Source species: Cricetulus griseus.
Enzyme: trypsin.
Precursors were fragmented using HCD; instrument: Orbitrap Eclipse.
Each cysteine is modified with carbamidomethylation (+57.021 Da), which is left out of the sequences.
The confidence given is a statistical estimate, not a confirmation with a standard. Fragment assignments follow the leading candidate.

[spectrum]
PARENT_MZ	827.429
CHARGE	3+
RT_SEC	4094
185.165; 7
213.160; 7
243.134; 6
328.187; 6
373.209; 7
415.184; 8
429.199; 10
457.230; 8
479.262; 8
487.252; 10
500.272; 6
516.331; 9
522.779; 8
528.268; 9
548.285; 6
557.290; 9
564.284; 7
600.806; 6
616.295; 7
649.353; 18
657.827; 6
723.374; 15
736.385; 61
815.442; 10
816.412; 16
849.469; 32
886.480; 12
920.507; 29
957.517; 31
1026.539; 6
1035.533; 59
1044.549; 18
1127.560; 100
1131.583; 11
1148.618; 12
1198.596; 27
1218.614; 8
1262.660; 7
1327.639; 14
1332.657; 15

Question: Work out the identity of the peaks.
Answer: 649.353: y6 | 736.385: y7 +S | 849.469: y8 +L | 920.507: y9 +A | 1035.533: y10 +D | 1148.618: y11 +L | 1262.660: y12 +N | 213.160: b2 +VL | 516.331: b4 +FR | 815.442: b7 +PSD | 886.480: b8 +A | 957.517: b9 +A | 479.262: b9^2 | 1044.549: b10 +S | 522.779: b10^2 | 1131.583: b11 +S | 1218.614: b12 +S | 1332.657: b13 +N | 723.374: b14^2 +L | 816.412: b16^2 +DA | 1026.539: b10-H2O | 557.290: b11-H2O^2 | 600.806: b12-H2O^2 | 657.827: b13-H2O^2 | 185.165: a2

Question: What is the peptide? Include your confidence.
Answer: VLFRPSDAASSSNLDALSSNTSLK
Confidence in the match: firm, 99%
Probably mixed in: VDIEAPDVSIEGPEGK, charge 2, m/z 827.91; its peaks: 328.187: b3 | 457.230: b4 | 487.252: y5 | 528.268: b5 | 616.295: y6 | 1127.560: y11 | 1198.596: y12 | 1327.639: y13